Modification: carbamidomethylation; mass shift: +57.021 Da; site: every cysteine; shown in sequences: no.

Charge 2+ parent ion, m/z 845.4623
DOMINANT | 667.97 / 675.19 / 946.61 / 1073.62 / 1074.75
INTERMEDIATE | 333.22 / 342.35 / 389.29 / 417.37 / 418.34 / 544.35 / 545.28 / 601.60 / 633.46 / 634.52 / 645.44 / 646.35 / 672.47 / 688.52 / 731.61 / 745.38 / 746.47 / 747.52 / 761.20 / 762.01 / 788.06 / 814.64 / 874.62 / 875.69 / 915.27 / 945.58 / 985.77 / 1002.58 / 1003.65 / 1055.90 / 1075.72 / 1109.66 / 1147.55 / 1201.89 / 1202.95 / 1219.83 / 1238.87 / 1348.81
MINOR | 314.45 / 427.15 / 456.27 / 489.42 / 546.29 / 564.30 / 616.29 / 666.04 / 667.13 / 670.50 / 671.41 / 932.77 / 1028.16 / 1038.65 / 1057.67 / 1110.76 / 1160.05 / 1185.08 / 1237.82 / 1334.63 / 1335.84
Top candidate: DLLFKAQQLTDLER - 99%
Modifications: none
Elemental formula: C75H124N20O24
Calculated monoisotopic mass: 1688.9097 Da
Intensity explained: 44%
Bond coverage: 10 of 13
Protein: Leucine zipper protein 2 (LUZP2, A0A8D0WZU1)
Measured neutral mass: 1688.910 Da
Peaks accounted for: y9 1073.62, y9 13C 1074.75, y11(2+) 675.19, y8 1002.58, y3 417.37, y6 746.47, y13(2+) 788.06, y8 13C 1003.65, b6 688.52, y12(2+) 731.61, y10(2+) 601.60, b3 342.35, y5 633.46, y7 874.62, y11 1348.81, y6 13C 747.52, y5-NH3 616.29, b9 1057.67, b6-H2O 670.50, y11-H2O(2+) 666.04, b4 489.42

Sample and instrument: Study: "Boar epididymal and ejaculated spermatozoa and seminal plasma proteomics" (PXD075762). The sample under study is from Sus scrofa domesticus. The enzyme used for digestion was trypsin. Instrument: LTQ Orbitrap Velos; fragmentation: CID. Fragments were measured at unit resolution, so match them within 0.5 m/z.